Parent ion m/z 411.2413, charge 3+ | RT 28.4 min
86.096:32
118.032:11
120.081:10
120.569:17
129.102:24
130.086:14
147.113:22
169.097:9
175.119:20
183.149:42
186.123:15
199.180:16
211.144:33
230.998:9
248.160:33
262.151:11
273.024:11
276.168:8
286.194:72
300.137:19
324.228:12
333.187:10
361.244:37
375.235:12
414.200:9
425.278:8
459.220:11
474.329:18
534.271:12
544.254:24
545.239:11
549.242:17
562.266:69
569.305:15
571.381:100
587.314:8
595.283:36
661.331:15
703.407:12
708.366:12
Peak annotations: 86.096 imm. L/I, 129.102 y1-H2O, 130.086 y1-NH3, 147.113 y1, 183.149 int PI-CO, 211.144 int PI, 248.160 y2, 286.194 y5 2+, 300.137 b2-NH3, 324.228 int PII, 361.244 y3, 425.278 int PIIT, 474.329 y4, 534.271 a5, 544.254 b5-H2O, 545.239 b5-NH3, 562.266 b5, 571.381 y5, 661.331 b6
Interpretation: [+57.0215]-MKSSAVPIITK [weak, 40%]; alternatively MK[+57.0215]SSAVPIITK [very weak, 25%]; alternatively M[+57.0215]KSSAVPIITK [very weak, 10%]
Positional isomers that this scan does not fully resolve.
Neutral mass: 1230.702 Da

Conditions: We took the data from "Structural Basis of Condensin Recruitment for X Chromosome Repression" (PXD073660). The sample was taken from Caenorhabditis elegans. Conditions of this sample: treatment: BS3 cross-linking; dose: 0.5 mM BS3; extract: in-gel trypsin digest of cross-linked bands. The peptides come from proteins digested with trypsin. These spectra were measured on Orbitrap Ascend.